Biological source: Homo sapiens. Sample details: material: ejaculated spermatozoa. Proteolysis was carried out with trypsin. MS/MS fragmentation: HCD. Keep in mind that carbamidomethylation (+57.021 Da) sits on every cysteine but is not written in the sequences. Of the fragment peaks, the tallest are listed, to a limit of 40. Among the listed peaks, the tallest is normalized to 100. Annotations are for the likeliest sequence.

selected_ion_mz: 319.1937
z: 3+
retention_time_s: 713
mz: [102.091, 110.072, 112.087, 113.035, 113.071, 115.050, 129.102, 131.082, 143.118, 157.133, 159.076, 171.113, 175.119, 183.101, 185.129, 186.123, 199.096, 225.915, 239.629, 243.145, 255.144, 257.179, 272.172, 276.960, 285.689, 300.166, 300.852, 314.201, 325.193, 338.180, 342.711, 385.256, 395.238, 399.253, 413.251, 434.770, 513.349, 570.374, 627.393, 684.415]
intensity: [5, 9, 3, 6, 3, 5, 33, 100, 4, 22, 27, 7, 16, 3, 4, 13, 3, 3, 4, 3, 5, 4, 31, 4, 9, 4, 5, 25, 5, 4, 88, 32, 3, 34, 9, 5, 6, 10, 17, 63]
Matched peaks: 175.119 y1 | 272.172 y2 | 385.256 y3 | 513.349 y4 | 257.179 y4++ | 570.374 y5 | 285.689 y5++ | 627.393 y6 | 314.201 y6++ | 399.253 y8++ | 434.770 y9++ | 159.076 b2 | 255.144 y2-NH3 | 131.082 a2 | 115.050 int. GG | 143.118 int. LG-CO | 157.133 int. AL-CO | 171.113 int. LG | 185.129 int. AL | 186.123 int. GK | 243.145 int. GGK | 300.166 int. GGGK | 112.087 R-NH3 immonium
Best hit: SALGGGKLPR (confidence 0.99)
Mods: none; Formula: C41H74N14O12; Monoisotopic mass: 954.5611 Da; Mass error: -1.9 ppm; Share of listed intensity explained: 61%; Protein: Probable C-mannosyltransferase DPY19L2 (DPY19L2, Q6NUT2); Organism: Homo sapiens; Residues whose order the peaks leave open: L3-G4